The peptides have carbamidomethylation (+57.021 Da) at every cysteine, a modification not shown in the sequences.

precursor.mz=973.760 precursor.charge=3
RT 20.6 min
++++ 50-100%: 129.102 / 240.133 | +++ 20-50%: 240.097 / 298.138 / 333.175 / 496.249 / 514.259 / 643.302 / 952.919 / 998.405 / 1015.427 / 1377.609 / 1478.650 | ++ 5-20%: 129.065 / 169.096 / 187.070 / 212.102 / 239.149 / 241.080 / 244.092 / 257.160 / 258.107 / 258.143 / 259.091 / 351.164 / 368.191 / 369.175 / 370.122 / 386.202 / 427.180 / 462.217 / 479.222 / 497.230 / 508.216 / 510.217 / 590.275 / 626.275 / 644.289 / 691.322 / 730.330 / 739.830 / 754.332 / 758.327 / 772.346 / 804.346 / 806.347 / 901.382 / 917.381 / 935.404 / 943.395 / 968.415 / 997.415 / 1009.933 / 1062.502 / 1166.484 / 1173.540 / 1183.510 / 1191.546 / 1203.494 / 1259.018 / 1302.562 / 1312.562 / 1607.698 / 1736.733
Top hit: [Acetyl]-SQKQEEENPAEETGEEKQDTQEKEG
Match probability: 99%
Mods: acetylation on the N-terminus; Formula: C116H183N33O55; Share of listed intensity explained: 79%; Bond coverage: 18 of 24; Stretches of unproven order: S1-Q2, P9-A10, G14-E15, K17-Q18, K23-G25
Annotation: 240.133 = int EK-H2O, 1015.427 = b8, 240.097 = b2-H2O, 333.175 = y3, 952.919 = y17++, 643.302 = b5, 298.138 = int PAE, 1377.609 = y12, 514.259 = b4, 496.249 = b4-H2O, 998.405 = b8-NH3, 1478.650 = y13, 901.382 = b7, 1607.698 = y14, 691.322 = y6, 386.202 = b3, 772.346 = b6, 427.180 = int PAEE, 917.381 = y8-NH3, 1736.733 = y15, 1203.494 = y21++, 1259.018 = y22-NH3++, 368.191 = b3-H2O, 1062.502 = y9, 462.217 = y4, 1191.546 = y10, 258.143 = int EK, 187.070 = y2-H2O, 497.230 = b4-NH3, 258.107 = b2, 508.216 = b8++, 1312.562 = b11, 1183.510 = b10, 241.080 = b2-NH3, 212.102 = int NP, 257.160 = int QK, 169.096 = int PA, 806.347 = y7, 1173.540 = y10-H2O, 997.415 = b8-H2O, 369.175 = b3-NH3, 259.091 = int EE, 1009.933 = y18++, 739.830 = y13++, 1302.562 = y11-H2O, 626.275 = b5-NH3, 754.332 = b6-H2O, 244.092 = int EN, 804.346 = y14++, 1166.484 = b10-NH3, 590.275 = y5

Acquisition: Taxonomy: Homo sapiens. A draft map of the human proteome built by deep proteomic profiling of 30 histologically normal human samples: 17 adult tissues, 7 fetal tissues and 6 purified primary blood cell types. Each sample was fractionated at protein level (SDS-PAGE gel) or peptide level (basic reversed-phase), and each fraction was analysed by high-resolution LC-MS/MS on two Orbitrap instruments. Sample conditions: clinical group: histologically normal; time: fetal; material: testis; extract: basic reversed-phase peptide fractionation; method: basic reversed-phase fractionation, LTQ Orbitrap Elite; fraction: 17. Spectra were acquired by HCD fragmentation.